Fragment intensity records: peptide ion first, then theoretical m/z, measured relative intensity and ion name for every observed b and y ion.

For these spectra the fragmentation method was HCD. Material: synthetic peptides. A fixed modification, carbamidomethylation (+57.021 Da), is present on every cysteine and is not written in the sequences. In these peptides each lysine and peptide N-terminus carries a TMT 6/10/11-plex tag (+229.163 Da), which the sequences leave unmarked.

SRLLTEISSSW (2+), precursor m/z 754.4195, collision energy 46
205.097 92 y1
292.129 37 y2
317.202 13 b1
400.763 15 b5^2
465.285 100 b6^2
473.303 27 b2
521.827 12 b7^2
565.343 9 b8^2
586.387 11 b3
699.471 8 b4
800.519 13 b5
929.562 64 b6
1042.646 6 b7

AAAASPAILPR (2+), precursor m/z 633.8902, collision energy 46
175.119 41 y1
272.172 52 y2
301.207 58 b1
372.244 49 b2
385.256 11 y3
443.282 62 b3
498.340 6 y4
514.319 69 b4
569.377 2 y5
601.351 100 b5
666.430 16 y6
698.403 6 b6
753.462 7 y7
769.441 63 b7
824.499 7 y8
882.525 7 b8
895.536 8 y9
966.573 9 y10

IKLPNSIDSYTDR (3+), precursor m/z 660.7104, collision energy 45
175.119 100 y1
290.146 8 y2
343.254 36 b1
350.760 48 b2^2
391.194 6 y3
407.302 28 b3^2
455.828 1 b4^2
512.850 27 b5^2
554.257 6 y4
556.366 20 b6^2
612.908 3 b7^2
641.289 82 y5
670.421 25 b8^2
700.512 14 b2
713.937 4 b9^2
756.316 16 y6
813.596 6 b3
819.438 2 y12^2
869.400 5 y7
903.506 1 b12^2
956.432 8 y8
1024.692 2 b5
1070.475 6 y9
1111.724 1 b6
1167.528 24 y10
1280.612 4 y11

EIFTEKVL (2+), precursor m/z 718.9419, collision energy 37
231.170 11 y2
359.213 53 b1
472.297 22 b2
588.428 13 y3
603.860 8 b6^2
619.365 31 b3
653.395 3 b7^2
717.471 6 y4
720.413 100 b4
818.518 6 y5
849.456 8 b5
965.587 6 y6
1078.671 3 y7

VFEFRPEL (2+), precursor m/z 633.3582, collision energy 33
132.102 5 y1
261.145 2 y2
358.197 47 y3
454.763 100 b5^2
503.290 4 b6^2
514.298 4 y4
567.811 53 b7^2
605.350 38 b3
661.367 7 y5
752.418 16 b4
908.519 18 b5

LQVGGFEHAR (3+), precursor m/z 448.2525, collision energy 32
175.119 14 y1
192.111 13 y3^2
246.156 15 y2
256.632 3 y4^2
330.167 8 y5^2
343.254 32 b1
358.677 8 y6^2
383.215 37 y3
387.188 10 y7^2
471.313 100 b2
512.258 32 y4
549.301 1 b8^2
570.381 10 b3
627.403 12 b4
659.326 11 y5
684.424 30 b5
716.347 22 y6
773.369 41 y7
831.493 5 b6
872.437 4 y8
960.535 3 b7

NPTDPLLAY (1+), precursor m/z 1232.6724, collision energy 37
253.118 1 y2
344.213 64 b1
441.266 7 b2
542.314 10 b3
657.341 100 b4
754.393 7 b5
867.477 13 b6
980.561 5 b7
1051.599 1 b8

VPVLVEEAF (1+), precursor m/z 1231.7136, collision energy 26
329.239 66 b1
426.291 2 b2
525.360 26 b3
594.277 2 y5
638.444 50 b4
737.512 73 b5
866.555 49 b6
903.482 72 y8
995.597 86 b7
1066.635 100 b8

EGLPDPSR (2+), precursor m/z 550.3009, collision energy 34
175.119 8 y1
359.204 100 y3
416.234 2 b2
529.318 7 b3
741.389 30 y7

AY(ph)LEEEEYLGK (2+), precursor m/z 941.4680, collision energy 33
301.207 46 b1
376.276 37 y1
433.297 100 y2
544.237 32 b2
546.381 48 y3
657.321 24 b3
709.445 47 y4
786.364 39 b4
838.487 34 y5
915.406 36 b5
967.530 30 y6
1044.449 33 b6
1096.572 22 y7
1173.491 35 b7
1225.615 18 y8
1336.555 25 b8
1338.699 11 y9
1449.639 24 b9
1506.660 7 b10
1581.729 8 y10

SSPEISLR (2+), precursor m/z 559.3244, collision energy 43
175.119 84 y1
288.203 11 y2
317.202 29 b1
357.711 1 y6^2
375.235 10 y3
404.234 58 b2
488.319 26 y4
501.287 2 b3
617.362 3 y5
630.330 100 b4
714.414 15 y6
743.414 16 b5
801.446 8 y7
830.446 10 b6

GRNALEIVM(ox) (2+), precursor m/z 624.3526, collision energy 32
166.053 29 y1
265.122 18 y2
314.690 3 b4^2
371.232 4 b5^2
378.206 2 y3
435.753 100 b6^2
443.293 2 b2
492.295 90 b7^2
541.830 91 b8^2
557.336 2 b3
628.373 2 b4
741.457 4 b5
870.500 45 b6
983.584 28 b7
1082.652 11 b8